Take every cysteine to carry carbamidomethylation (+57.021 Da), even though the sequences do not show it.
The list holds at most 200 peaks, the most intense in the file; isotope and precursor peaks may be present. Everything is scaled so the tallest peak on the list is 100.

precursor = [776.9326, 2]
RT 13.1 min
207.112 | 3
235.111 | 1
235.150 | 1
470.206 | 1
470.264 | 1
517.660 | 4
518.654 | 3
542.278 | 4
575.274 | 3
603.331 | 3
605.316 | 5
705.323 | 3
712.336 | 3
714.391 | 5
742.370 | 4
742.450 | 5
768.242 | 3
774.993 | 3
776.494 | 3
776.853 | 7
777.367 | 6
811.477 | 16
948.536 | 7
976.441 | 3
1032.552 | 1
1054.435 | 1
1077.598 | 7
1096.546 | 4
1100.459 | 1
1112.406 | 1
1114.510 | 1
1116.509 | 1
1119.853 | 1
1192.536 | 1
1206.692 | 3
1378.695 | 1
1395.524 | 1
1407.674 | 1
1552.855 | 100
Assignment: SFIKEHPGGQALIR
Certainty: 90%
Monoisotopic mass: 1551.8522 Da; Precursor error: -1.0 ppm; Backbone bonds with an ion: 5 of 13; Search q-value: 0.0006; Measured neutral mass: 1551.851 Da; Stretches of unproven order: S1-F2, P7-R14
Annotation: a2 (207.11); b2 (235.11); y11++ (603.33); y8 (811.48); y9 (948.54); y10 (1077.60); parent (1552.86)

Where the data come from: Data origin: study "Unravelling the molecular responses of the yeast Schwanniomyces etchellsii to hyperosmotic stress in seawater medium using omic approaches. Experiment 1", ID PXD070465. Sample details: organism: Schwanniomyces etchellsii; strain: CECT 11406; material: yeast cells. Proteolysis was carried out with trypsin. MS instrument: TripleTOF 6600+.